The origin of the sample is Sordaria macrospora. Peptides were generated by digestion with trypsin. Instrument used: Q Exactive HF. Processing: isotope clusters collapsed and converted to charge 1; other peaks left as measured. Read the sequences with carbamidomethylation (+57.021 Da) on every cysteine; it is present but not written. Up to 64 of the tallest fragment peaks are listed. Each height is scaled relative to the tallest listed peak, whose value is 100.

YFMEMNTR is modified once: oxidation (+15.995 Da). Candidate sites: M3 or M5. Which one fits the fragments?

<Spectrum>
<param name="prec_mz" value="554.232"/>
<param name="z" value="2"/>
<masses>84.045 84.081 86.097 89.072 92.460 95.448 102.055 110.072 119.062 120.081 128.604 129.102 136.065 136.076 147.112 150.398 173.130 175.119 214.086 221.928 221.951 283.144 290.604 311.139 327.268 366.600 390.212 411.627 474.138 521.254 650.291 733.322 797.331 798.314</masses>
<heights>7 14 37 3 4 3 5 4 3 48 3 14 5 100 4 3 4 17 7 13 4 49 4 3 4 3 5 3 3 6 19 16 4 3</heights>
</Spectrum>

Modification site M3, peptide YFM(+15.99)EMNTR. The site that agrees with y4 at 521.254 and y5 at 650.291 is M3 and not M5.

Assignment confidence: 99%
Interpreted peaks: 84.045 [immonium E-H2O], 102.055 [immonium E], 120.081 [immonium F], 136.076 [immonium Y], 175.119 [y1], 283.144 [a2], 311.139 [b2], 390.212 [y3], 521.254 [y4], 650.291 [y5], 797.331 [y6]